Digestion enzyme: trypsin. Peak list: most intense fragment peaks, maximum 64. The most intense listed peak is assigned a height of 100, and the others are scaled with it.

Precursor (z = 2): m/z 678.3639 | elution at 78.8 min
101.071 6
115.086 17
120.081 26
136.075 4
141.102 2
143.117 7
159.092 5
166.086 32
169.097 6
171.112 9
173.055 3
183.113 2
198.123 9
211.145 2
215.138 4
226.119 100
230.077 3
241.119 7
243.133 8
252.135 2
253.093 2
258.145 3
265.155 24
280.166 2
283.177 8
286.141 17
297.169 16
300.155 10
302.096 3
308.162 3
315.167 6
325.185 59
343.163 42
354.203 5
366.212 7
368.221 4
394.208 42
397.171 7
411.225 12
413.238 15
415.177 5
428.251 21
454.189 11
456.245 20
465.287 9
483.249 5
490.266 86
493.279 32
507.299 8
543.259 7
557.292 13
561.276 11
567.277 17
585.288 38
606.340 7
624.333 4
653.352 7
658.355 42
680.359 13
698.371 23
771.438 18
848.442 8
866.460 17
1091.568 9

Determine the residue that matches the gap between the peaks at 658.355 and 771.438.
A residue mass of 113.084, that of leucine or isoleucine (L/I), matches the observed gap of 113.083.

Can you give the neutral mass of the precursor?
Taking the proton mass 1.00728 off the m/z and then multiplying by 2 gives 1354.713 Da.

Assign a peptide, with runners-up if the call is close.
* GDLGIEIPAPQVF | 99%

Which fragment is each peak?
y(1)	166.086
y(2)	265.155
y(4)	490.266
y(6)	658.355
y(7)	771.438
b(2)	173.055
b(3)	286.141
b(4)	343.163
b(5)	456.245
b(6)	585.288
b(7)	698.371
b(9)	866.460
b(11)	1091.568
b(6)-H2O	567.277
b(7)-H2O	680.359
b(9)-H2O	848.442
a(3)	258.145
a(4)	315.167
a(5)	428.251
a(6)	557.292
int(PA-CO)	141.102
int(LG-CO)	143.117
int(PA)	169.097
int(LG)	171.112
int(PQ-CO)	198.123
int(IP)	211.145
int(IE-CO)	215.138
int(PQ)	226.119
int(IE)	243.133
int(GIE)	300.155
int(PQV)	325.185
int(PAPQ)	394.208
int(EIPA)	411.225
int(LGIE)	413.238
int(PAPQV)	493.279
Q immonium	101.071
F immonium	120.081